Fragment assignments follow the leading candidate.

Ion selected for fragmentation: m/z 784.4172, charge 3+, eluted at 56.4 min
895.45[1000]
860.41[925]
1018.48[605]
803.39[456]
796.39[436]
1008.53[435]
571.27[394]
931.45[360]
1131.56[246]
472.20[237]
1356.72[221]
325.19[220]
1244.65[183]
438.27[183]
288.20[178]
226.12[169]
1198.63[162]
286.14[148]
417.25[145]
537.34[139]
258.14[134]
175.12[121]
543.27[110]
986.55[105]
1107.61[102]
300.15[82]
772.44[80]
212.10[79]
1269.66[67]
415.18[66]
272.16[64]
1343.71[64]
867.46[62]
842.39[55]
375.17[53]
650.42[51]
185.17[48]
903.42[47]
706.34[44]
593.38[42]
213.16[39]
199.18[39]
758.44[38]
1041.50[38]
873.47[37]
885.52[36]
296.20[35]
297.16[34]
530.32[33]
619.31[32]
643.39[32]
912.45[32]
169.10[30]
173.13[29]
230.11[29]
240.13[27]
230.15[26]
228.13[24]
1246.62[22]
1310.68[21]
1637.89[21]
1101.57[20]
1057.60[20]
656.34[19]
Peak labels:
175.12 → y1
288.20 → y2
417.25 → y3
619.31 → y5
706.34 → y6
803.39 → y7
860.41 → y8
931.45 → y9
1018.48 → y10
1131.56 → y11
1244.65 → y12
1343.71 → y13
286.14 → b2
415.18 → b3
472.20 → b4
571.27 → b5
796.39 → b7
895.45 → b8
1008.53 → b9
1107.61 → b10
258.14 → a2
543.27 → a5
867.46 → a8
185.17 → internal VL-CO
213.16 → internal VL
226.12 → internal PQ
228.13 → internal QV
272.16 → internal ISA
325.19 → internal VPQ
438.27 → internal PQVL
537.34 → internal PQVLV
650.42 → internal PQVLVL
Peptide call: (cam)-VEEGVPQVLVLISAGPSSDEIR
Estimated probability: 75%

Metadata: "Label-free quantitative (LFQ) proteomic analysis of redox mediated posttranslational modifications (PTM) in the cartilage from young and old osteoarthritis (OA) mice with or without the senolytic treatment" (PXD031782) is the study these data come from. Sampled organism(s): Mus musculus. Conditions of this sample: strain: C57BL/6; material: knee joint cartilage; health: osteoarthritis (anterior cruciate ligament transection). The peptides come from proteins digested with trypsin. For these measurements the instrument was Q Exactive HF.